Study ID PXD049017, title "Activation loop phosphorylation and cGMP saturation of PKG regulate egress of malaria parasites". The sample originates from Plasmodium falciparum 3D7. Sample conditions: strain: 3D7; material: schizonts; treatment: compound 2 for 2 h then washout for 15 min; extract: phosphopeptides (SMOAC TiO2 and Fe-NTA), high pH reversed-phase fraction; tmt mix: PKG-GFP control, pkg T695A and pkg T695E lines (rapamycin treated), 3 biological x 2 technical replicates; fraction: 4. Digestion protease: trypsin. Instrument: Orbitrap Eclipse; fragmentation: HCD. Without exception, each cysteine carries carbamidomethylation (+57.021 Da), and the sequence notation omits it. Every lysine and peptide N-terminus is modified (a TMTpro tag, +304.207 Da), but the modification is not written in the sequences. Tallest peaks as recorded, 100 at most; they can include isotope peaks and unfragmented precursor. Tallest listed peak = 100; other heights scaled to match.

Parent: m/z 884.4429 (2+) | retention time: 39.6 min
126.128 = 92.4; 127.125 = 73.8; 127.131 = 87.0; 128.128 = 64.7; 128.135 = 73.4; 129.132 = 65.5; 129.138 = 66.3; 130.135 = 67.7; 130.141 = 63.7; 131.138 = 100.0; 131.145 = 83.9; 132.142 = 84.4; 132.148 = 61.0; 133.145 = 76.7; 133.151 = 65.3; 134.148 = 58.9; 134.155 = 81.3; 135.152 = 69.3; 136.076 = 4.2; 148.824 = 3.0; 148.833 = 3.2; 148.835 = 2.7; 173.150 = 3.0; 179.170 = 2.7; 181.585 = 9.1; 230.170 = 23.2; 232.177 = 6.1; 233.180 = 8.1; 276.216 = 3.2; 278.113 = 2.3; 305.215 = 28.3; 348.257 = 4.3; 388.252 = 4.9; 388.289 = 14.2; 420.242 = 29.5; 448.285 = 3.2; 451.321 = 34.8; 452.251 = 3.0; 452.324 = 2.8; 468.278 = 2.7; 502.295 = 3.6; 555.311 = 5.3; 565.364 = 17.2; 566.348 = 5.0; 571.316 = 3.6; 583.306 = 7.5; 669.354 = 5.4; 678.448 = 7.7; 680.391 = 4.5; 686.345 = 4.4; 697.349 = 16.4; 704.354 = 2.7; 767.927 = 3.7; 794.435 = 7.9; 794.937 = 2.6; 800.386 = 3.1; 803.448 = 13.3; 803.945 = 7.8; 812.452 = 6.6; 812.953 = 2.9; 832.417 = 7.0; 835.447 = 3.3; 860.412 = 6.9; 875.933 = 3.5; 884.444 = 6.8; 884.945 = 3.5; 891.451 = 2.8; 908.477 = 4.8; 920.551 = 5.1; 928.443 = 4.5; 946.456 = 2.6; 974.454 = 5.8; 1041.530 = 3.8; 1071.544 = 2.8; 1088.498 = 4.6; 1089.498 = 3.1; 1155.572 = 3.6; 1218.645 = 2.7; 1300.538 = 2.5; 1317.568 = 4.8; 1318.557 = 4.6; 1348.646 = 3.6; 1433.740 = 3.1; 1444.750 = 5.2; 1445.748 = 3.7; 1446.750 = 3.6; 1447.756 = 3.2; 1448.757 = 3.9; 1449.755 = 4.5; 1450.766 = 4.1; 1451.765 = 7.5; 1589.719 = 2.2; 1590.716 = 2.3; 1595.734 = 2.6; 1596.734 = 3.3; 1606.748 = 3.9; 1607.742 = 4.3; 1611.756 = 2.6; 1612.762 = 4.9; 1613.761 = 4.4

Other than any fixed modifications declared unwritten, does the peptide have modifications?
The answer is no.

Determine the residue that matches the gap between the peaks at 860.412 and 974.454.
The observed gap, 114.042, agrees with the residue mass of asparagine (N), 114.043.

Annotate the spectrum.
126.128 (reporter), 127.125 (reporter), 127.131 (reporter), 128.128 (reporter), 128.135 (reporter), 129.132 (reporter), 129.138 (reporter), 130.135 (reporter), 130.141 (reporter), 131.138 (reporter), 131.145 (reporter), 132.142 (reporter), 132.148 (reporter), 133.145 (reporter), 133.151 (reporter), 134.148 (reporter), 134.155 (reporter), 135.152 (reporter), 136.076 (imm(Y)), 305.215 (intact tag), 420.242 (b1), 451.321 (y1), 452.324 (y1 13C), 555.311 (a2), 566.348 (y2), 583.306 (b2), 669.354 (a3), 680.391 (y3), 697.349 (b3), 794.435 (y4), 832.417 (a4), 860.412 (b4), 875.933 (prec-NH3++), 884.444 (prec++), 884.945 (prec++ 13C), 891.451 (y5-NH3), 908.477 (y5), 946.456 (a5), 974.454 (b5), 1071.544 (y6), 1088.498 (b6), 1089.498 (b6 13C), 1300.538 (b8-NH3), 1317.568 (b8), 1348.646 (y8)

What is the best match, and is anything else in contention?
DYNYNNNDK (99%)

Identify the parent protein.
peptidylprolyl isomerase (PF3D7_0812500, Q8IAW1), residues 348 to 356.

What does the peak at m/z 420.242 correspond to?
m/z 420.242 represents b1, namely the first residue (D), charge 1+.